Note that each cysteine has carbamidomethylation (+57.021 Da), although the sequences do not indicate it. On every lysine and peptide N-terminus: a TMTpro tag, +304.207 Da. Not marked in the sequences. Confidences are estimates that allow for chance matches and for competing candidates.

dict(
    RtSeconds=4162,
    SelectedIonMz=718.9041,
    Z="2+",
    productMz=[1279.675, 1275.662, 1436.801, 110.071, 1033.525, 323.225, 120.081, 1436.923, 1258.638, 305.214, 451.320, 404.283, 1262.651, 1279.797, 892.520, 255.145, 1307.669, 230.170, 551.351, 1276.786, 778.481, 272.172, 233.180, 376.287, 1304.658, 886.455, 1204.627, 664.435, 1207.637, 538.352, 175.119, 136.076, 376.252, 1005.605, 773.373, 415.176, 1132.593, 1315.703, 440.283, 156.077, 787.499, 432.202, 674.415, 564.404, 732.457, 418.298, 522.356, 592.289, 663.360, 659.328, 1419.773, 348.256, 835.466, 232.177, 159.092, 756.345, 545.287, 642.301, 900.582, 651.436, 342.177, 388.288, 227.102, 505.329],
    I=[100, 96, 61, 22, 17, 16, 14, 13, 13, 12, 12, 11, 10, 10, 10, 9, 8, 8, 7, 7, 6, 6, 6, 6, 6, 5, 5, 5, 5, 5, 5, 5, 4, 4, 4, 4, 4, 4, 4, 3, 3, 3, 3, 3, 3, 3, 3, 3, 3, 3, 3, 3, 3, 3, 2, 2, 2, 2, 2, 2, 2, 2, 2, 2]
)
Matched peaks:
175.12 y1
272.17 y2
432.20 y3
545.29 y4
659.33 y5
773.37 y6
886.46 y7
1033.53 y8
404.28 b1
551.35 b2
664.44 b3
778.48 b4
892.52 b5
1005.61 b6
255.15 y2-NH3
415.18 y3-NH3
642.30 y5-NH3
756.35 y6-NH3
376.29 a1
1436.80 precursor
342.18 LNN internal
120.08 imm. F
305.21 whole tag
Hits:
1) VFLNNLCPR (confident, 99%)
Modifications: only the fixed ones
Formula: C58[13C]7H106N16[15N]2O16S
Error: +0.4 ppm
Matched intensity: 33%
Backbone bonds with an ion: 8 of 8
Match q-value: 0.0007
Protein: 1-phosphatidylinositol 4,5-bisphosphate phosphodiesterase beta-1 (Plcb1, P10687)
Species: Rattus norvegicus

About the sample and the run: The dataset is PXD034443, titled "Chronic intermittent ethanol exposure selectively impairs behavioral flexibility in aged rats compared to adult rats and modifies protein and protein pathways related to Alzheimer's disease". Sample: Rattus norvegicus. Experimental condition: material: hippocampus; time: aged (70 weeks old at start); tmt mix: ethanol gavage and water gavage rats; fraction: 20. The peptides result from digestion with trypsin. Instrument: Q Exactive HF.